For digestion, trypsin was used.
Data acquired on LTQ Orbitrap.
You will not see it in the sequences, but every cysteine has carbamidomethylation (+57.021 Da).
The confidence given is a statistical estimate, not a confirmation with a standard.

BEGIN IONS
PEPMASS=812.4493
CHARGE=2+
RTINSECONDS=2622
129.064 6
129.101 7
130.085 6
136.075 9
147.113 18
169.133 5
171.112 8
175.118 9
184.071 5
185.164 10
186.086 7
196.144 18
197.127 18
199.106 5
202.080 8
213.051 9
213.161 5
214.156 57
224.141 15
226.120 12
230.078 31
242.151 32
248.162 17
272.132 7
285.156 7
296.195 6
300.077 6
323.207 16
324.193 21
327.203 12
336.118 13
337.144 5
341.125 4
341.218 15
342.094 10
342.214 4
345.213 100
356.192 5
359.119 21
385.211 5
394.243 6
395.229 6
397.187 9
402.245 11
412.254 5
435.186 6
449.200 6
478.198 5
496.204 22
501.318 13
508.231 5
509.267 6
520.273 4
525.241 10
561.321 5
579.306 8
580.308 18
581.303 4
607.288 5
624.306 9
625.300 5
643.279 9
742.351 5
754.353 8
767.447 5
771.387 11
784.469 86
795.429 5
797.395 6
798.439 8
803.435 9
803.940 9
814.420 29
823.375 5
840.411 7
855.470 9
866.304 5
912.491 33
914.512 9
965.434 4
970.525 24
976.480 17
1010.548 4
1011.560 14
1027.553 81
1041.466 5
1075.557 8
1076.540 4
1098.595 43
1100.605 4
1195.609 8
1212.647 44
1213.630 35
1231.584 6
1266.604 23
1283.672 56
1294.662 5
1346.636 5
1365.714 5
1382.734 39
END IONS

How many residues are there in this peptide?
16 amino acid residues.

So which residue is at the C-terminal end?
Arginine [R].

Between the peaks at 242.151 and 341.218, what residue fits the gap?
The spacing comes out at 99.067. That corresponds to valine (V), residue mass 99.068.

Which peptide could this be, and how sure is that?
QIVANAGGEPSVVLNR
Chance of being right: 0.99

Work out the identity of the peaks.
m/z 784.469: y7
m/z 1027.553: y10
m/z 214.156: a2
m/z 1283.672: y13
m/z 1212.647: y12
m/z 1098.595: y11
m/z 1382.734: y14
m/z 242.151: b2
m/z 970.525: y9
m/z 324.193: b3-NH3
m/z 580.308: b6-NH3
m/z 323.207: b3-H2O
m/z 341.218: b3
m/z 224.141: b2-H2O
m/z 501.318: y4
m/z 327.203: internal-VLN
m/z 402.245: y3
m/z 185.164: internal-IV-CO
m/z 803.940: precursor-NH3²⁺
m/z 175.118: y1
m/z 803.435: precursor-H2O²⁺
m/z 171.112: internal-VA
m/z 1195.609: y12-NH3
m/z 840.411: b9
m/z 186.086: internal-AN
m/z 272.132: y2-NH3
m/z 285.156: internal-VAN
m/z 394.243: b4-H2O
m/z 509.267: b5-NH3
m/z 129.064: internal-AG
m/z 395.229: b4-NH3
m/z 213.161: internal-IV
m/z 767.447: y7-NH3
m/z 356.192: internal-VANA
m/z 412.254: b4
m/z 1365.714: y14-NH3

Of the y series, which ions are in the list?
y1, y3, y4, y7, y9, y10, y11, y12, y13 and y14.

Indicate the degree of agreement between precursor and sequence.
Calculated m/z: 812.4443; error: +6.2 ppm.

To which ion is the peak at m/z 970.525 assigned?
It is y9 at m/z 970.525: the last 9 residues (GEPSVVLNR), charge 1+.

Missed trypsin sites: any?
It has none.